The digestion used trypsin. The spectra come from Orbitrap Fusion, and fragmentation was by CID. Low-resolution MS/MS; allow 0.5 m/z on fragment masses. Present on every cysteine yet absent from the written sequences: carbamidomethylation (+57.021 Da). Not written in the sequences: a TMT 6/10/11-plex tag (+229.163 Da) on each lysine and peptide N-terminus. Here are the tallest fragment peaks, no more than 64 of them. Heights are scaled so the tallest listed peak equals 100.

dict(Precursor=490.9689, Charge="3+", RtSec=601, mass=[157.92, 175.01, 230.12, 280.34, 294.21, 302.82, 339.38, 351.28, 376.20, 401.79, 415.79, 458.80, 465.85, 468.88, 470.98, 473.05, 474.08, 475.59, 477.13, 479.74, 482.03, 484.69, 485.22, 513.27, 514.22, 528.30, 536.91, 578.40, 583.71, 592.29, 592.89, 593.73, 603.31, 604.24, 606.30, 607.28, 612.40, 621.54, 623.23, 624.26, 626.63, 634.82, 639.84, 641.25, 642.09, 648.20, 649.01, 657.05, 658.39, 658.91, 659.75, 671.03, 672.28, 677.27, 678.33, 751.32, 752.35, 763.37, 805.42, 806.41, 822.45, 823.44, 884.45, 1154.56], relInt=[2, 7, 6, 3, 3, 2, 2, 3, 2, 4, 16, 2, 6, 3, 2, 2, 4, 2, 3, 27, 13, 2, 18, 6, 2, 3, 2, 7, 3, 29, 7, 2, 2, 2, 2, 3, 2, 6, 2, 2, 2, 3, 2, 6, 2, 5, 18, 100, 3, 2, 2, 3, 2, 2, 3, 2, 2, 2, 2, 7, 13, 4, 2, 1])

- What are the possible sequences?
  KNEQPQIR
Match probability: 99%

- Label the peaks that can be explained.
  175.01 y1+, 294.21 b1++, 351.28 b2++, 415.79 b3++, 479.74 b4++, 485.22 precursor-H2O+++, 513.27 y4+, 514.22 y4+ M+1, 528.30 b5++, 592.29 b6++, 641.25 y5+, 642.09 y5+ M+1, 649.01 b7++, 752.35 y6-H2O+, 884.45 y7+

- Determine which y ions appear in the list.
  y1, y4, y5 and y7.